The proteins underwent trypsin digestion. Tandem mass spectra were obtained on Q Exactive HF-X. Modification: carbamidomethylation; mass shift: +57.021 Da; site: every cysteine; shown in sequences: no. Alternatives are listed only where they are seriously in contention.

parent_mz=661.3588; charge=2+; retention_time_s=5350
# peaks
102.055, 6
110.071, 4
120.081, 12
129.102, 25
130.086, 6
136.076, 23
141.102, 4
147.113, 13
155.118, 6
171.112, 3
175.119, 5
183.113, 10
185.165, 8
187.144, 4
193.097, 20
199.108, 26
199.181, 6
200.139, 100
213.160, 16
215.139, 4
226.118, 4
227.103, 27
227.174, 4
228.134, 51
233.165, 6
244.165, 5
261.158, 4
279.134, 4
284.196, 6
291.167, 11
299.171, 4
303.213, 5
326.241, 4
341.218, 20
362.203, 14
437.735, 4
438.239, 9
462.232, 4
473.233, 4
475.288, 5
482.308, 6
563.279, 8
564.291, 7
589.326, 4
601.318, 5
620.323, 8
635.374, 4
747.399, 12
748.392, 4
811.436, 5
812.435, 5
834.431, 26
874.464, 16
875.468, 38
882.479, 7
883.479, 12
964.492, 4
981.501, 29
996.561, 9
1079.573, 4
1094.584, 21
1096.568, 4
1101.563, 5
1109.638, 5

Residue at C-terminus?
That is lysine (K).

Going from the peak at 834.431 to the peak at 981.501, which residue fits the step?
Observed 147.070, residue mass 147.068, matched to phenylalanine (F).

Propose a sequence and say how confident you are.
{"NILFSGTNIASGK": "high"}

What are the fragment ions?
200.139: a2, 228.134: b2, 981.501: y10, 834.431: y9, 129.102: y1-18, 1094.584: y11, 341.218: b3, 362.203: y4, 147.113: y1, 120.081: immonium F, 747.399: y8, 291.167: y3, 130.086: y1-17, 199.181: int(IL-28), 233.165: int(LF-28), 1101.563: b11-17, 475.288: y5, 227.174: int(IL), 589.326: y6, 261.158: int(LF), 299.171: int(NIA)
Probable co-eluting peptide: LVIIANNTPPLR, charge 2, m/z 660.90; its peaks: 175.119: y1, 213.160: b2, 326.241: b3, 482.308: y4, 811.436: y7, 882.479: y8